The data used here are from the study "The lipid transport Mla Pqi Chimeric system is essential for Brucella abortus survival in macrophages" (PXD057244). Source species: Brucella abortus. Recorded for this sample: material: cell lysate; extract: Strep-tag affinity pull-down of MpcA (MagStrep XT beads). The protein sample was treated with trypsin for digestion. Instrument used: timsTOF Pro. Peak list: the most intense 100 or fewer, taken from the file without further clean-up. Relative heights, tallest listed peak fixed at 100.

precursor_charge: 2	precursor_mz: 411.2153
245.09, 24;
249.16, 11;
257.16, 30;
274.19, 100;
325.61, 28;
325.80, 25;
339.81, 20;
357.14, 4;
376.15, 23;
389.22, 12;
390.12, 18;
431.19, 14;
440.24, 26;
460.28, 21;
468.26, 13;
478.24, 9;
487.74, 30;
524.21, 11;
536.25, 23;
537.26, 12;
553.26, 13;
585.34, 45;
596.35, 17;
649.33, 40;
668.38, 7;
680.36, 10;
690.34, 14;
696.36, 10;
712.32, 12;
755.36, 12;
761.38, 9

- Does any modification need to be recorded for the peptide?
  Yep: oxidation on M4.

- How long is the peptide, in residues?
  Residue count: 7.

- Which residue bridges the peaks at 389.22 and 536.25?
  Gap 147.03: methionine (M) with oxidation, residue mass 147.04.

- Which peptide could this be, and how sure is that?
  ATLM(ox)DVR
Posterior probability: 0.99
Also possible: none in contention

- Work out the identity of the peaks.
  274.19 y2; 585.34 y5-CH4SO; 649.33 y5; 257.16 y2-NH3; 376.15 internal-LM(ox)D; 536.25 y4; 389.22 y3; 537.26 y4 13C